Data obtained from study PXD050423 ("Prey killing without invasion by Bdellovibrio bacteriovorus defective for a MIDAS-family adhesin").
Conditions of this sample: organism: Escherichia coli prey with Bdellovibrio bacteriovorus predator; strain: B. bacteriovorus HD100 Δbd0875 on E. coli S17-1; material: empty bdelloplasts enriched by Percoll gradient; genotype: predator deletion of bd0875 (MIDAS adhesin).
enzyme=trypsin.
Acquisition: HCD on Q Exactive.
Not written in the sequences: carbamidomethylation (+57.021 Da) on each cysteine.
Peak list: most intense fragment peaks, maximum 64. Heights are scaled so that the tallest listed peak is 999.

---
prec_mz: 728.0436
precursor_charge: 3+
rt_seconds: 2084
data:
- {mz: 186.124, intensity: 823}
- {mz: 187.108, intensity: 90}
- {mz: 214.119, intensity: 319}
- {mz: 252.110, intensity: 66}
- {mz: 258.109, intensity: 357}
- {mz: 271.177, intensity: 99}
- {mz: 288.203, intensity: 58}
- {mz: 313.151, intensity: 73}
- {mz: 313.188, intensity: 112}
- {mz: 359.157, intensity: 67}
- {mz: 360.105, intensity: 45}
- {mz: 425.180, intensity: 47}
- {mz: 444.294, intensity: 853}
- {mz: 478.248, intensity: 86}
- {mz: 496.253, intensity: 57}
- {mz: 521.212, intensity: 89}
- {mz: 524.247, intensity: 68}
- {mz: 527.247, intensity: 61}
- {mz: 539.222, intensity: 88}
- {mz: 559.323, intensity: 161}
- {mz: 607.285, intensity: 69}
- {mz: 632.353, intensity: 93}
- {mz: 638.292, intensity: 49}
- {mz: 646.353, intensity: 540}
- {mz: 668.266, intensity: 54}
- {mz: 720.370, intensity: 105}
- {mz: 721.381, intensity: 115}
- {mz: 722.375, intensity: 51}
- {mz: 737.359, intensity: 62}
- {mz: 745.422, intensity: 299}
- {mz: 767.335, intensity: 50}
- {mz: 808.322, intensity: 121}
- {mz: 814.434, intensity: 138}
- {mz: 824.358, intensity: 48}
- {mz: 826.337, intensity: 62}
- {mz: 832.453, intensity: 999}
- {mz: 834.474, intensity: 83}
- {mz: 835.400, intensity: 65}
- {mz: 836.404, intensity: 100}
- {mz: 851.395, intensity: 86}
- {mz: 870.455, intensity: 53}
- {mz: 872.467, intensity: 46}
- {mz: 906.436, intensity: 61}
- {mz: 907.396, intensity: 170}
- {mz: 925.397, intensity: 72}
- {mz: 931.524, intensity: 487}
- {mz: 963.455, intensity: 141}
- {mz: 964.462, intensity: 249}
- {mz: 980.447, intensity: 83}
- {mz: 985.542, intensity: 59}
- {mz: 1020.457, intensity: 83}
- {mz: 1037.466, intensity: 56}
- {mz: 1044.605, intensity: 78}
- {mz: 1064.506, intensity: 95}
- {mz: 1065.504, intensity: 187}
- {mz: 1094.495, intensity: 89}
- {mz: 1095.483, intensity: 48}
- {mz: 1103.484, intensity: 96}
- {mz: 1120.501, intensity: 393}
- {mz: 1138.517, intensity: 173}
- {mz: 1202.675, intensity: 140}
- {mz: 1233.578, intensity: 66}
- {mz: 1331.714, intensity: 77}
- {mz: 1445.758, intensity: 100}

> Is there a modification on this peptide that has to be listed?
No, none.

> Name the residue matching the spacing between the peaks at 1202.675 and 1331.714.
The two peaks differ by 129.039; this matches glutamate (E), residue mass 129.043.

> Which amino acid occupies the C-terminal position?
R, arginine.

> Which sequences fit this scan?
NVVSEAHNEGTIVSVSDGVIR - 99%

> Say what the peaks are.
186.124 = a2+; 187.108 = internal VS; 214.119 = b2+; 252.110 = internal HN; 271.177 = y2-NH3+; 288.203 = y2+; 313.188 = b3+; 359.157 = internal VSDG; 425.180 = internal SEAH; 444.294 = y4+; 559.323 = y5+; 646.353 = y6+; 737.359 = b7+; 745.422 = y7+; 832.453 = y8+; 851.395 = b8+; 931.524 = y9+; 980.447 = b9+; 1037.466 = b10+; 1044.605 = y10+; 1120.501 = b11-H2O+; 1138.517 = b11+; 1202.675 = y12+; 1233.578 = b12-H2O+; 1331.714 = y13+; 1445.758 = y14+

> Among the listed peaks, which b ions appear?
b2, b3, b7, b8, b9, b10 and b11.

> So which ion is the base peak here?
mz=832.453; ion=y8+; description=the last 8 residues (SVSDGVIR), charge 1+

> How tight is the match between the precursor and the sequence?
Theoretical m/z 728.0415; mass error +2.9 ppm.